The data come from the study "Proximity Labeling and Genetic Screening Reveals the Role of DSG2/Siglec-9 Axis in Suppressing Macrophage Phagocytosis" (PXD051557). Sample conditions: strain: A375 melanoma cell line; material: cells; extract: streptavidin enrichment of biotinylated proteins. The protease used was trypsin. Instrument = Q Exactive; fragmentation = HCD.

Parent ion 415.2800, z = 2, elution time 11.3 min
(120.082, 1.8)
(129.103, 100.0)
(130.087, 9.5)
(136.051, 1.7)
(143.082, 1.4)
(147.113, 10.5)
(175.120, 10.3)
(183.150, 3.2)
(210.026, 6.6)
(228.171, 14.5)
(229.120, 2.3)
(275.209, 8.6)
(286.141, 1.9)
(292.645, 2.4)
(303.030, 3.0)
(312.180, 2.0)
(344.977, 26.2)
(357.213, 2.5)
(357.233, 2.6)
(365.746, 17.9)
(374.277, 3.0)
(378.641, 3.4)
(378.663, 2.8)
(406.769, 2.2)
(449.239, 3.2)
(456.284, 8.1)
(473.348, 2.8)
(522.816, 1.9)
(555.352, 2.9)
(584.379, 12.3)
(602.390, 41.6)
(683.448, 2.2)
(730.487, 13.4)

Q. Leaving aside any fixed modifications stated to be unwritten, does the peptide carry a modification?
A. Nope.

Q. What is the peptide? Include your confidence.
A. VKEVVKK
Estimated confidence: 99%

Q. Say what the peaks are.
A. 129.103 [y1-H2O+], 130.087 [y1-NH3+], 147.113 [y1+], 228.171 [b2+], 229.120 [EV internal], 275.209 [y2+], 357.213 [b3+], 357.233 [y6-NH3++], 365.746 [y6++], 374.277 [y3+], 406.769 [p-NH3++], 456.284 [b4+], 473.348 [y4+], 555.352 [b5+], 584.379 [y5-H2O+], 602.390 [y5+], 683.448 [b6+], 730.487 [y6+]

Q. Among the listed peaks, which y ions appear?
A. y1, y2, y3, y4, y5 and y6.

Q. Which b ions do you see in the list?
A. b2, b3, b4, b5 and b6.

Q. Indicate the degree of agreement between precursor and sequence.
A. From the calculated m/z, 415.2789, an error of +2.6 ppm follows.